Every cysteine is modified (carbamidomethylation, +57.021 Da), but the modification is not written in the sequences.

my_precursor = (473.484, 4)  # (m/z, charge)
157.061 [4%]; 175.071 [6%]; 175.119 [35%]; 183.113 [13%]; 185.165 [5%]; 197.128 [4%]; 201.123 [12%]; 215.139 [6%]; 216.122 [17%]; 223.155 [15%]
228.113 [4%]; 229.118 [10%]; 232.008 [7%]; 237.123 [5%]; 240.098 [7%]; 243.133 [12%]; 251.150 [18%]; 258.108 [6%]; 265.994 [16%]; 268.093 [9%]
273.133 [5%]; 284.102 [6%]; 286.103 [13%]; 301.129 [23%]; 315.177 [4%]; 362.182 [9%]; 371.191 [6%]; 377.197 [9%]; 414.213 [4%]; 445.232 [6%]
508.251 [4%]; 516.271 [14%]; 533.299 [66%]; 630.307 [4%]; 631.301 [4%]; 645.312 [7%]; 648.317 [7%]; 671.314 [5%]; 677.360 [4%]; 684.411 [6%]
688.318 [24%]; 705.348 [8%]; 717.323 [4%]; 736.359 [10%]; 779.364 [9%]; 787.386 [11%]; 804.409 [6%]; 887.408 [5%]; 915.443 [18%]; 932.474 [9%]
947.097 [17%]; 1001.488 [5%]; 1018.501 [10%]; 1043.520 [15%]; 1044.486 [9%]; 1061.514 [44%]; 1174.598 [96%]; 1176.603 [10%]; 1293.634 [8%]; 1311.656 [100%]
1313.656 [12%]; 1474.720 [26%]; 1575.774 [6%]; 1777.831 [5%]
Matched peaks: y1 = 175.119 | y4 = 533.299 | y5 = 648.317 | y6 = 705.348 | y7 = 804.409 | y8 = 932.474 | y9 = 1061.514 | y10 = 1174.598 | y11 = 1311.656 | y12 = 1474.720 | y13 = 1575.774 | y15 = 1777.831 | b2 = 229.118 | b6 = 717.323 | y3-17 = 445.232 | y4-17 = 516.271 | y5-18 = 630.307 | y5-17 = 631.301 | y6-17 = 688.318 | y7-17 = 787.386 | y8-17 = 915.443 | y9-17 = 1044.486 | y11-18 = 1293.634 | a2 = 201.123 | int. LE-28 = 215.139 | int. HL-28 = 223.155 | int. EQ-18 = 240.098 | int. LE = 243.133 | int. HL = 251.150 | int. EQ = 258.108 | int. YH-28 = 273.133 | int. YH = 301.129 | int. LEQ = 371.191 | int. YHL = 414.213 | int. HLEQ = 508.251
Assignment: IDSTYHLEQVGDAMRR (confidence 99%)
Modified residues: none
Intensity explained: 72%
Neutral mass: 1889.907 Da
Order taken from the database: A13-R15

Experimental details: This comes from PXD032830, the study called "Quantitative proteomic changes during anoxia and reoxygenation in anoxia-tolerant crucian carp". Sample details: organism: Carassius carassius. Proteins were subjected to digestion with trypsin. The instrument was Q Exactive.